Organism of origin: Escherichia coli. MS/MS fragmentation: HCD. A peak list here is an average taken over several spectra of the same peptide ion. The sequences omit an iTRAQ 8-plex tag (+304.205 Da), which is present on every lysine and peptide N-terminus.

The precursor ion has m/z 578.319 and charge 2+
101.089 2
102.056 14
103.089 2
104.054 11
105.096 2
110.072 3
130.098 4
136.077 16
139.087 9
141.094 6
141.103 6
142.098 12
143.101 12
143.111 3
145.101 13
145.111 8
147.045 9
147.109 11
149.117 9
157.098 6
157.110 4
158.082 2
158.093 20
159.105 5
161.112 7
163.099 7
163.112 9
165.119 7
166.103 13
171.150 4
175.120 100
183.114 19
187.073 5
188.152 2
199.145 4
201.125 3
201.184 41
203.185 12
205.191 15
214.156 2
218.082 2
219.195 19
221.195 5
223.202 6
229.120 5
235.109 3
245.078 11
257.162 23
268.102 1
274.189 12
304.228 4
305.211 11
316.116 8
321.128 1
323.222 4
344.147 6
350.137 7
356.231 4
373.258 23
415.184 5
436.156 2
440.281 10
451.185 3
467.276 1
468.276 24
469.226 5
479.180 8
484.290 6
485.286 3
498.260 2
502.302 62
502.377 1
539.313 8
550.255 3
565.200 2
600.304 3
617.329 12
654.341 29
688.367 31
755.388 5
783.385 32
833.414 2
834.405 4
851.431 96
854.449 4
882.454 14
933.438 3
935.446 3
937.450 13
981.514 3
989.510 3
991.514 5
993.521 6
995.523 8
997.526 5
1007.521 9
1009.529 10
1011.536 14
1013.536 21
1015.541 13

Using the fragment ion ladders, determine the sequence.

Neutral precursor mass: 1154.623 Da, from m/z 578.319 at charge 2+.

y series, read from the C-terminus, starting from water plus a proton (19.018):
y1 175.120: +156.102 = R
y2 274.189: +99.069 = V
y3 373.258: +99.069 = V
y4 502.302: +129.044 = E
y5 617.329: +115.027 = D
y6 688.367: +71.038 = A
From the last y ion to the intact peptide (MH+): 467.26 = Y with the terminal +304.21

The b series goes from the N-terminus, and its starting value is a proton (1.007):
b1 468.276: +467.269 = Y with the terminal +304.21
b2 539.313: +71.037 = A
b3 654.341: +115.028 = D
b4 783.385: +129.044 = E
b5 882.454: +99.069 = V
b6 981.514: +99.060 = V
From the end of the b ladder to the whole peptide (MH+, less water): 156.11 = R

matched_peptide = YADEVVR; calculated_mass = 1154.624 Da.

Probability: 0.99
Assigned peaks: 102.06 immonium E, 136.08 immonium Y, 157.11 y1-H2O, 158.09 y1-NH3, 171.15 int(VV-CO), 175.12 y1, 187.07 int(AD), 199.15 int(VV), 201.13 int(EV-CO), 229.12 int(EV), 245.08 int(DE), 257.16 y2-NH3, 274.19 y2, 305.21 cleaved tag, 316.12 int(ADE), 344.15 int(DEV), 356.23 y3-NH3, 373.26 y3, 415.18 int(ADEV), 440.28 a1, 468.28 b1, 484.29 y4-H2O, 485.29 y4-H2O iso1, 502.30 y4, 539.31 b2, 600.30 y5-NH3, 617.33 y5, 654.34 b3, 688.37 y6, 755.39 a4, 783.39 b4, 854.45 a5, 882.45 b5, 981.51 b6